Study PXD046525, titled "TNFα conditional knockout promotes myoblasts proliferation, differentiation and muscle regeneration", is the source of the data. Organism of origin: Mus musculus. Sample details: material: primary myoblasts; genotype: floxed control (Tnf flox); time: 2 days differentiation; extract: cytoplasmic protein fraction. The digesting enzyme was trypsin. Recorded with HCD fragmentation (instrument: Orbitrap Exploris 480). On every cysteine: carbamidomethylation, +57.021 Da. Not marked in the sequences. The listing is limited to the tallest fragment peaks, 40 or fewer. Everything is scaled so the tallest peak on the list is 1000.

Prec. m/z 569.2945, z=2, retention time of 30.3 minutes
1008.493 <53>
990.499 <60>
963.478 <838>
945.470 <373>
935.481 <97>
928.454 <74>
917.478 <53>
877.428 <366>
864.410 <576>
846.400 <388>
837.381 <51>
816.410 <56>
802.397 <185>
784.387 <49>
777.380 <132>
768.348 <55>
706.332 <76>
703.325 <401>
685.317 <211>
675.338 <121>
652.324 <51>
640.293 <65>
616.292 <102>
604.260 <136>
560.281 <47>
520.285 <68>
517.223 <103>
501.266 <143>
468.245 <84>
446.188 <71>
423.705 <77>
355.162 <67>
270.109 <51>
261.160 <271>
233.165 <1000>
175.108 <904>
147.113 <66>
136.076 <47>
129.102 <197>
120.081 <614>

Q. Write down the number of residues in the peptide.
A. 11 residues in total.

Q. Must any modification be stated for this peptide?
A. No, there is none to report.

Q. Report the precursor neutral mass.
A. The m/z less the proton mass (1.00728), all multiplied by 2, is 1136.574 Da.

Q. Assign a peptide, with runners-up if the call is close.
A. FISDKDASVVG (prob. 0.99)

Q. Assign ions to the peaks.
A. {"175.108": "y2+ +VG", "877.428": "y9+", "990.499": "y10+ +I", "261.160": "b2+ +FI", "706.332": "b6+", "777.380": "b7+ +A", "864.410": "b8+ +S", "963.478": "b9+ +V", "846.400": "b8-H2O+", "423.705": "b8-H2O++", "945.470": "b9-H2O+", "233.165": "a2+", "935.481": "a9+", "560.281": "precursor-H2O++", "446.188": "int. SDKD", "120.081": "imm F"}

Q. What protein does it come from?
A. Protein disulfide-isomerase A3 (Pdia3, P27773), residues 148 to 158.

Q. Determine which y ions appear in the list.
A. y2, y9 and y10.

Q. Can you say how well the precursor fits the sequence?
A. Error in ppm: +2.7 (calculated m/z 569.2930).